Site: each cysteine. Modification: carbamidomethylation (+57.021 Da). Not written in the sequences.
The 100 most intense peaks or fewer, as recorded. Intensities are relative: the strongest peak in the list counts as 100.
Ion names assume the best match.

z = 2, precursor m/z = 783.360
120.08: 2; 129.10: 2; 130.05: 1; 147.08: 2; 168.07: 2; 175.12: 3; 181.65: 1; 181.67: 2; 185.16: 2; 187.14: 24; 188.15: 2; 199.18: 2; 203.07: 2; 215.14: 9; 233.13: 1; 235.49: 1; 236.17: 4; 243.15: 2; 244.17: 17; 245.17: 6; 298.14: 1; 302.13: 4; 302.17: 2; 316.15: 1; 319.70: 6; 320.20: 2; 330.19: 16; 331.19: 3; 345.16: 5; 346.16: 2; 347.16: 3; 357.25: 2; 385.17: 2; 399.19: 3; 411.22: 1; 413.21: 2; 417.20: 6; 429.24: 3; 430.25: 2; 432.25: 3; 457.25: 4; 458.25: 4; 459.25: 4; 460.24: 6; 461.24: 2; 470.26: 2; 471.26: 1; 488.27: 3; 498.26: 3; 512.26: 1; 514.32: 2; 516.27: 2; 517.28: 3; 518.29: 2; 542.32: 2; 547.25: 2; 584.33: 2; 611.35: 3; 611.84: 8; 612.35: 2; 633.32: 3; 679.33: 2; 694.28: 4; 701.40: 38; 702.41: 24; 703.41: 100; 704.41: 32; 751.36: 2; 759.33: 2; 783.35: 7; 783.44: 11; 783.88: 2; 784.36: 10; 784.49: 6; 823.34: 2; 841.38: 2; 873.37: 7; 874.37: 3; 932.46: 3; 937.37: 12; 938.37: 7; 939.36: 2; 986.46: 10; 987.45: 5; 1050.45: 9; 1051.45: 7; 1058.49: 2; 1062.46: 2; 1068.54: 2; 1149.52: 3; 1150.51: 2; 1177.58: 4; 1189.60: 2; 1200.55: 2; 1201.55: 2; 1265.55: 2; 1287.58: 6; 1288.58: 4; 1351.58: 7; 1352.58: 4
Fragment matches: y1 147.08, y4 547.25, y5 694.28, y7 937.37, y8 1050.45, y9 1149.52, y11 1351.58, b2 215.14, b3 302.17, b4 417.20, b5 516.27, y1-NH3 130.05, y6-CH4SO 759.33, y7-CH4SO 873.37, y8-CH4SO 986.46, y10-CH4SO 1200.55, y11-CH4SO 1287.58, b4-H2O 399.19, b5-H2O 498.26, a2 187.14, a5 488.27, p-CH4SO(2+) 751.36, LSD-H2O internal 298.14, SDV internal 302.13, LSD internal 316.15, a2 M+1 188.15, y7-CH4SO M+1 874.37, y7 M+1 938.37, y8-CH4SO M+1 987.45, y8 M+1 1051.45, y10-CH4SO M+1 1201.55, y11-CH4SO M+1 1288.58, y11 M+1 1352.58
Proposed sequence: TLSDVLNEM[Oxidation]RDEQ (confidence 99%)
PTMs: oxidation on M9 | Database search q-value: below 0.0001 | Source protein: Antitoxin VapB47 (vapB47, P9WF23) | Residues: 87-99 | Observed mass: 1564.705 Da

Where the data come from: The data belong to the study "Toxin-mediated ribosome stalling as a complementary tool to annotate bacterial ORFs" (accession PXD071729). Organism(s): Mycobacterium tuberculosis H37Rv. Digestion: trypsin. The measurements were made on Orbitrap Eclipse.